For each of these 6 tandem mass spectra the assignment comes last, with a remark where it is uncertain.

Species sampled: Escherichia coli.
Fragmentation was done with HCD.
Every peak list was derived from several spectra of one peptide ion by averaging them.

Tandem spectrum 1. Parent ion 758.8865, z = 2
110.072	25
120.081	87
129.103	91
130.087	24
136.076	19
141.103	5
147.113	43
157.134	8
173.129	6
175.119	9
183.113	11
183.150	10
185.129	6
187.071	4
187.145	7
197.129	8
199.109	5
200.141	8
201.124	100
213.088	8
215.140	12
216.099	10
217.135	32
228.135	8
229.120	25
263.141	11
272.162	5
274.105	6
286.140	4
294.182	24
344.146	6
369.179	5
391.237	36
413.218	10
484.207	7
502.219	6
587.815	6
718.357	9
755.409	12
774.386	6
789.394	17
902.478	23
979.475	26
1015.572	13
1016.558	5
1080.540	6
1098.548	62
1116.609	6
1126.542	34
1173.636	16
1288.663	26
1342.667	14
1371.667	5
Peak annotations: 413.22 y3 +PFK-(+21.98); 718.36 y6 +TGF; 789.39 y7 +A; 902.48 y8 +L; 1015.57 y9 +I; 1116.61 y10 +T; 1173.64 y11 +G; 1288.66 y12 +D; 229.12 b2 +DL; 344.15 b3 +D; 502.22 b5 +GT; 484.21 b5-H2O; 201.12 a2; 272.16 internal GTI; 274.11 internal DGT; 286.14 internal LDG; 120.08 Imm-F; 1016.56 y9 13C
Likeliest peptide: DLDGTILATGFPFK, carrying a sodium ion in place of a proton (+21.982 Da) at an undetermined site (confidence 99%)
Species: Escherichia coli

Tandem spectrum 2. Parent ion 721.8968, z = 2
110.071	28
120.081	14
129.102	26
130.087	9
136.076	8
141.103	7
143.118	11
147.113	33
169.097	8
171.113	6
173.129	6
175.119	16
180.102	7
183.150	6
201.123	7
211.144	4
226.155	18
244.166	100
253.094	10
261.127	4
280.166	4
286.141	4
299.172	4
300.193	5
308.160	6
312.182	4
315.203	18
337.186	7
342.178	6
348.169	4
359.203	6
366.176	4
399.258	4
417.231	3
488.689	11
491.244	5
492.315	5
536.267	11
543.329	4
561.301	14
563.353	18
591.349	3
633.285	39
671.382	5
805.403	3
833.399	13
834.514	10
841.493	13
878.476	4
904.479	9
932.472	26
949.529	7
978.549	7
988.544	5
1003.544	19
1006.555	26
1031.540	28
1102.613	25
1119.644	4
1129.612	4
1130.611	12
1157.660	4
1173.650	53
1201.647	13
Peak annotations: 175.12 y1 +R; 359.20 y3 +PS; 543.33 y5 +AL; 671.38 y6 +Q; 841.49 y8 +GL; 978.55 y9 +H; 253.09 b2 +HD; 366.18 b3 +I; 342.18 y3-NH3; 348.17 b3-H2O; 110.07 Imm-H
Likeliest peptide: HDIVHGLQALPSR (confidence 99%)
Intensity explained: 13%
Species: Escherichia coli

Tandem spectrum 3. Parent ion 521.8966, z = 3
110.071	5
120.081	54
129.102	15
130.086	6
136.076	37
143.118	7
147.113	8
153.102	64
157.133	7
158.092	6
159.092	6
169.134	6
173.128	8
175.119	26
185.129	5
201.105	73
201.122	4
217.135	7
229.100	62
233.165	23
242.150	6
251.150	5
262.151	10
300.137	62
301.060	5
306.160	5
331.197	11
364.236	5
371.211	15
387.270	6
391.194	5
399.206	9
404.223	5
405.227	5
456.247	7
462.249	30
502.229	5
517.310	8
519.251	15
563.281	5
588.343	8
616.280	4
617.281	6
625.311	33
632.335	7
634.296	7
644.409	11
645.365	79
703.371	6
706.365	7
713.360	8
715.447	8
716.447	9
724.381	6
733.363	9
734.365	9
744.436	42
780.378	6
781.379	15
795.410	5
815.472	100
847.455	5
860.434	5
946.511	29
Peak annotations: 175.12 y1 +R; 306.16 y2 +M; 405.23 y3 +V; 462.25 y4 +G; 625.31 y5 +Y; 724.38 y6 +V; 158.09 y1-NH3; 136.08 Imm-Y
Likeliest peptide: YDMC(+57.02)GAAAVYGVMR (confidence 90%)
Intensity explained: 14%
Species: Escherichia coli

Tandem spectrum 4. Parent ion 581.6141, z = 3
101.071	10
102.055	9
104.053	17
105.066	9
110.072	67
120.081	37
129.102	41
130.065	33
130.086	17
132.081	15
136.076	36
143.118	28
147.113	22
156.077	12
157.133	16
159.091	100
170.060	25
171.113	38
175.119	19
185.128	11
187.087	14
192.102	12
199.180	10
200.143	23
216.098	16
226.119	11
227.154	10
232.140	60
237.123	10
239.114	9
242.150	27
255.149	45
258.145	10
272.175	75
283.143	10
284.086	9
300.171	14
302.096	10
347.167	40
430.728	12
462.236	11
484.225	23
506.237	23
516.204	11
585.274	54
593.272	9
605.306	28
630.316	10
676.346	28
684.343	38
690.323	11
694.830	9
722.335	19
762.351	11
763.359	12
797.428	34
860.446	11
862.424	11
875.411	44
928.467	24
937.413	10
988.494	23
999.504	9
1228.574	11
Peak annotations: 175.12 y1 +R; 232.14 y2 +G; 347.17 y3 +N(+0.98); 484.23 y4 +H; 585.27 y5 +T; 684.34 y6 +V; 797.43 y7 +L; 928.47 y8 +M; 999.50 y9 +A; 1228.57 y11 +DN; 722.34 y13^2 +SQ; 300.17 b2 +WL; 690.32 b12-NH3^2; 272.18 a2; 216.10 internal SQ; 239.11 internal TH; 101.07 Imm-Q; 104.05 Imm-M; 110.07 Imm-H; 159.09 Imm-W
Likeliest peptide: WLSQDNAMLVTHN(+0.98)GR (confidence 99%)
Intensity explained: 44%
Species: Escherichia coli

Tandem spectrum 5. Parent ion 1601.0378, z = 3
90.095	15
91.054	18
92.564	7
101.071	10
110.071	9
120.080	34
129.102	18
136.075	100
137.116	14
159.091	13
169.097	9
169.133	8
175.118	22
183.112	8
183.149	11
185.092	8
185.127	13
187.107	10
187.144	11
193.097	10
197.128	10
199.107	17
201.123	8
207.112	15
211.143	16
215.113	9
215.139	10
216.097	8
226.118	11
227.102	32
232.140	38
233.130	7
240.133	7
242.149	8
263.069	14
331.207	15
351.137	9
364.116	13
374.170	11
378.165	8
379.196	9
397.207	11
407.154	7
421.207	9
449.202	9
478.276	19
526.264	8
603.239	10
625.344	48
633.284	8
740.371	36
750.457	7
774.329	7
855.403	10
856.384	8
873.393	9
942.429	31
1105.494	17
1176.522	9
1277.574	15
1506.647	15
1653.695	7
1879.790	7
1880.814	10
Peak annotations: 175.12 y1 +R; 232.14 y2 +G; 331.21 y3 +V; 478.28 y4 +F; 625.34 y5 +F; 740.37 y6 +D; 855.40 y7 +D; 942.43 y8 +S; 1105.49 y9 +Y; 1176.52 y10 +A; 1277.57 y11 +T; 1506.65 y14 +GGD; 449.20 b4; 215.11 y2-NH3; 774.33 b14-H2O^2; 873.39 b16-H2O^2; 207.11 a2; 421.21 a4; 183.15 internal LP-CO; 185.13 internal AL; 199.11 internal PE-CO; 211.14 internal LP; 227.10 internal PE; 242.15 internal ALG; 263.07 internal DM(+15.99); 364.12 internal TDM(+15.99); 374.17 internal PEF; 378.17 internal VYD; 407.15 internal GSFD; 603.24 internal PEFGGD; 120.08 Imm-F; 136.08 Imm-Y
Likeliest peptide: YADVGSFDYGRNYGVVYDALGYTDM(+15.99)LPEFGGDTAYSDDFFVGR (confidence 90%)
Intensity explained: 67%
Species: Escherichia coli

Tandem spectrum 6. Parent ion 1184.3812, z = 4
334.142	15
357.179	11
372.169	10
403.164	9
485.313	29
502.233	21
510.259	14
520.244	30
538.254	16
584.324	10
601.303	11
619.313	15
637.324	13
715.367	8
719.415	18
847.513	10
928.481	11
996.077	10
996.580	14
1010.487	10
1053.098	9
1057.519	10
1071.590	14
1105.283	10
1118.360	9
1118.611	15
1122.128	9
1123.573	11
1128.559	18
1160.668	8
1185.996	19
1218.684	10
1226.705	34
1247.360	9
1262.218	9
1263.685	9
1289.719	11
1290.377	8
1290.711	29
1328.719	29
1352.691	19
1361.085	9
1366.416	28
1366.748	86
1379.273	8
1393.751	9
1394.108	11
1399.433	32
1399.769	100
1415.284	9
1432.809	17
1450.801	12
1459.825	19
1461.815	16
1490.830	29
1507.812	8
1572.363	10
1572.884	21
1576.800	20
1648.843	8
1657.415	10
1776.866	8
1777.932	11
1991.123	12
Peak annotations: 485.31 y4; 719.42 y6 +SF; 847.51 y7 +K; 1160.67 y10 +EAL; 1289.72 y11 +E; 1459.83 y13 +GI; 1991.12 y18; 996.08 y18^2; 1122.13 y20^2 +HN(+0.98); 1415.28 y26^2; 1450.80 y27^2 +A; 1572.36 y29^2 +KD; 1657.42 y31^2 +GI; 1105.28 y31^3; 1218.68 y34^3 +VIQ; 1290.71 y36^3 +ES; 1366.75 y38^3 +ID; 1399.77 y39^3 +V; 1432.81 y40^3 +V; 1461.82 y41^3 +S; 1490.83 y42^3 +S; 1118.36 y42^4; 538.25 b5; 637.32 b6 +V; 334.14 b3-H2O; 520.24 b5-H2O; 619.31 b6-H2O; 510.26 a5; 996.58 y18^2 13C; 1118.61 y42^4 13C; 1572.88 y29^2 13C
Likeliest peptide: YTSSVVIDESVIQGIKDAASFAPLHN(+0.98)PAHLIGIEEALKSFPQLK (confidence 65%) or YTSSVVIDESVIQ(+0.98)GIKDAASFAPLHNPAHLIGIEEALKSFPQLK (confidence 25%)
These differ only in where the modification sits.
Species: Escherichia coli